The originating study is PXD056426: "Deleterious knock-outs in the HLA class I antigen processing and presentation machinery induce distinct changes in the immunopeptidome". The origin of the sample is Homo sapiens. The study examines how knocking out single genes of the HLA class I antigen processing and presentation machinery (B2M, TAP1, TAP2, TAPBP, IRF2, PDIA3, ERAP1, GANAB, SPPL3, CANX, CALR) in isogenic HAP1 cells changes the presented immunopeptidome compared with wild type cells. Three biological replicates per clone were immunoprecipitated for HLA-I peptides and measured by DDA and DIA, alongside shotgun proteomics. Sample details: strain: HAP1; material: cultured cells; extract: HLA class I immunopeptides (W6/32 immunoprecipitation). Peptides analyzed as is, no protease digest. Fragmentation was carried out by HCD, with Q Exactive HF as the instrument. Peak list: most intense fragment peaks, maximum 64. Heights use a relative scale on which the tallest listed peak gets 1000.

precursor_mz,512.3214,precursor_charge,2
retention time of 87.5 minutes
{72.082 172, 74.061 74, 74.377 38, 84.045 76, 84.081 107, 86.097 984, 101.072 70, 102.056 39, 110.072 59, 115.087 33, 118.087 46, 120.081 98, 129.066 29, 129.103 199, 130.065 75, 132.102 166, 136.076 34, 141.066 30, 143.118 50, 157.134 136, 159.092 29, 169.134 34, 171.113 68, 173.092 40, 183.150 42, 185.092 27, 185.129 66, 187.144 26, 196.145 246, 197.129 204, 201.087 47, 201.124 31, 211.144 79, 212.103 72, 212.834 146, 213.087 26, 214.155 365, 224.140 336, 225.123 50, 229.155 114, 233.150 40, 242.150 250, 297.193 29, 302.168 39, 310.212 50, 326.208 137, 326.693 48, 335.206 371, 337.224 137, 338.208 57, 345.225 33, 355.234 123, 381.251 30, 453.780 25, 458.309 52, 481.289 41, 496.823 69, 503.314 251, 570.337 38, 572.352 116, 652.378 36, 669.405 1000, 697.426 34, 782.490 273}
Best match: QLLPNLRAV (near certain, 99%)
Monoisotopic mass: 1022.6237 Da
Error: +4.5 ppm
Intensity explained: 66%
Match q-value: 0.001
From protein: Pterin-4-alpha-carbinolamine dehydratase (PCBD1, P61457)
Position in protein: 15-23
Taxon: Homo sapiens
Measured neutral mass: 1022.628 Da
Residues whose order the peaks leave open: Q1-L2, R7-A8
Fragment assignments: 118.087 -> y1, 345.225 -> y3, 458.309 -> y4, 572.352 -> y5, 669.405 -> y6, 335.206 -> y6++, 782.490 -> y7, 242.150 -> b2, 355.234 -> b3, 453.780 -> b8++, 171.113 -> y2-H2O, 652.378 -> y6-NH3, 326.693 -> y6-NH3++, 224.140 -> b2-H2O, 225.123 -> b2-NH3, 337.224 -> b3-H2O, 338.208 -> b3-NH3, 101.072 -> a1, 214.155 -> a2, 503.314 -> precursor-H2O++, 183.150 -> internal LP-CO, 211.144 -> internal LP, 212.103 -> internal PN, 481.289 -> internal PNLR, 72.082 -> imm(V), 84.045 -> imm(Q-NH3), 86.097 -> imm(L/I)